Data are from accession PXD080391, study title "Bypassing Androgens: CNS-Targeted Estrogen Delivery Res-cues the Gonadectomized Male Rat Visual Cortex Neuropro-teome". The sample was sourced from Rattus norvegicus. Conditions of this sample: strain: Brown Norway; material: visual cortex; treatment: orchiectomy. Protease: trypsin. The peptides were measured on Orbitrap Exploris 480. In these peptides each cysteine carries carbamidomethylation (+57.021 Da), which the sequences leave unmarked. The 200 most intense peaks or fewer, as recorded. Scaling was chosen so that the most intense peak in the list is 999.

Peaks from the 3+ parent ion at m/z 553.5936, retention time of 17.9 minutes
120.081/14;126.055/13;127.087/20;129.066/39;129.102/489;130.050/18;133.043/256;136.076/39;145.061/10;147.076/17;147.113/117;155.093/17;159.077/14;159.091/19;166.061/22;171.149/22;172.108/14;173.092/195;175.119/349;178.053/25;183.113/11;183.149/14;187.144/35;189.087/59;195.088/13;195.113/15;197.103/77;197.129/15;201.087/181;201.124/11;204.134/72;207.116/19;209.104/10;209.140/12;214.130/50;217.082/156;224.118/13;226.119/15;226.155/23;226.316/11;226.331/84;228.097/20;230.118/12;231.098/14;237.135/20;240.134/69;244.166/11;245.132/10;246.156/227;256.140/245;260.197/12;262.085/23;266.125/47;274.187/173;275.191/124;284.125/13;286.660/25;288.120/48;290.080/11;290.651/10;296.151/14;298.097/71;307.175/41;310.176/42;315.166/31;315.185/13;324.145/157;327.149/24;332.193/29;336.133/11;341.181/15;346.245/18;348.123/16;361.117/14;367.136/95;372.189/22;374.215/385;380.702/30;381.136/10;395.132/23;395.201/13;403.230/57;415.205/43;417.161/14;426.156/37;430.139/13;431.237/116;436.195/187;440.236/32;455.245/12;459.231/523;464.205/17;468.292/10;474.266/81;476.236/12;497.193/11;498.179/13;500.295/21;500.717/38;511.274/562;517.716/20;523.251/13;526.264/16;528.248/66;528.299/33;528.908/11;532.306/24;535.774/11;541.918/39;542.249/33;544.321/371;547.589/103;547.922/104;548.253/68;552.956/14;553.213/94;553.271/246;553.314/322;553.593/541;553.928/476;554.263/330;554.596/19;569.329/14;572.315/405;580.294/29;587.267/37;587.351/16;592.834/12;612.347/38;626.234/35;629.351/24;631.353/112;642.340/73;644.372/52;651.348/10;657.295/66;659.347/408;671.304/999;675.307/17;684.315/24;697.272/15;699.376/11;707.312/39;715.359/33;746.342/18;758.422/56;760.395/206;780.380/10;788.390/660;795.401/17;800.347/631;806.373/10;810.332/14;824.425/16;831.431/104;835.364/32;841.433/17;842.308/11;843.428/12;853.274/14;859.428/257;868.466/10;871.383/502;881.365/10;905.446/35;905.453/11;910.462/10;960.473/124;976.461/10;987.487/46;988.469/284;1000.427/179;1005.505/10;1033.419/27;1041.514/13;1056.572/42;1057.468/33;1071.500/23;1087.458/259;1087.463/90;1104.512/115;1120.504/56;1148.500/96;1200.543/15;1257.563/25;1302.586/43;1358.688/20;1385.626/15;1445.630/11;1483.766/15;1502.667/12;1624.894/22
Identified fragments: y1 = 175.119, y2 = 246.156, y3 = 374.215, y4 = 511.274, y4++ = 256.140, y5 = 671.304, y6 = 800.347, y7 = 871.383, y7++ = 436.195, y8 = 1000.427, y8++ = 500.717, y9 = 1087.458, y10 = 1200.543, b2 = 214.130, b5 = 459.231, b5++ = 230.118, b6 = 572.315, b6++ = 286.660, b7 = 659.347, b8 = 788.390, b9 = 859.428, b10 = 988.469, b11 = 1148.500, b13++ = 707.312, b2-NH3 = 197.103, a5 = 431.237, a6 = 544.321, a7 = 631.353, a8 = 760.395, a9 = 831.431, a10 = 960.473, a11 = 1120.504, precursor-H2O+++ = 547.589, precursor+++ = 553.593, internal GS = 145.061, internal IS-H2O = 183.113, internal ST = 189.087, internal IS = 201.124, internal SE = 217.082, internal EC-CO = 262.085, internal HQ = 266.125, internal SEA = 288.120, internal EC = 290.080, internal CH = 298.097, internal AEC = 361.117, internal SEAE = 417.161, internal CHQ = 426.156, internal CHQA = 497.193, internal AECH = 498.179, Imm-C(cam) = 133.043, precursor-H2O+++ isotope = 547.922, precursor-H2O+++ 2nd isotope = 548.253, precursor+++ isotope = 553.928, precursor+++ 2nd isotope = 554.263, precursor+++ 3rd isotope = 554.596
Candidate sequences:
#1 GRGSTISEAECHQAR (confidence 99%)
Elemental formula: C64H107N25O25S
Precursor error: -0.1 ppm
Share of listed intensity explained: 67%
Bond coverage: 11 of 14
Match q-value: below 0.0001
Organism: Rattus norvegicus
Observed mass: 1657.759 Da
Stretches of unproven order: G1-R2, G3-T5
Probable co-eluting peptide: AEM[Oxidation]NGLAAQGK, charge 2, m/z 553.27; its peaks: y1 = 147.113, b2 = 201.087, y2 = 204.134, y3 = 332.193, b3 = 348.123, y4 = 403.230, y5 = 474.266, y6 = 587.351, y7 = 644.372, y9 = 905.453